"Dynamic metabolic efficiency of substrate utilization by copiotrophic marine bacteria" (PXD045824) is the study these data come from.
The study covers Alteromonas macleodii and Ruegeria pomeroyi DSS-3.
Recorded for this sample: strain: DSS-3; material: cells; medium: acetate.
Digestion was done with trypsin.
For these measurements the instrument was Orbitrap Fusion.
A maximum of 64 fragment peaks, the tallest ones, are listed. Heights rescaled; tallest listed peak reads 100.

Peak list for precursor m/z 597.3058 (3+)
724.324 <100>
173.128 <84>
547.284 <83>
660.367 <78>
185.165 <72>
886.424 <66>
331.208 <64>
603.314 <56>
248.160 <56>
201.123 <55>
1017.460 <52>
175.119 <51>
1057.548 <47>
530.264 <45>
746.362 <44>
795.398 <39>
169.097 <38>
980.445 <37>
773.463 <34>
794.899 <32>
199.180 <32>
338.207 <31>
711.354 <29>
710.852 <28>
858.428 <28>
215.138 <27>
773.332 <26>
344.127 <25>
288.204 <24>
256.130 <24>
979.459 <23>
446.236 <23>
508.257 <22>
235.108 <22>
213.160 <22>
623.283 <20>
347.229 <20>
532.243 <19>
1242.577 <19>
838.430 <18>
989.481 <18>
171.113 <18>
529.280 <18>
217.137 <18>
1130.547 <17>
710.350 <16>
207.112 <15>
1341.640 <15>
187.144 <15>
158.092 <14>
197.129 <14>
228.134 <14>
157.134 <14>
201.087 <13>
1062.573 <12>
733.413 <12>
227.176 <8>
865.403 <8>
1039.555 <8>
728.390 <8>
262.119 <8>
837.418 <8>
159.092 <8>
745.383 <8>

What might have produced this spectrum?
1) LDRDSEGLMLLTDVGR: almost certain, 99%

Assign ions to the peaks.
- 158.092: y1-NH3
- 175.119: y1
- 201.123: a2
- 331.208: y3
- 446.236: y4
- 547.284: y5
- 660.367: y6
- 773.332: b7
- 858.428: a8
- 886.424: b8
- 1017.460: b9
- 1130.547: b10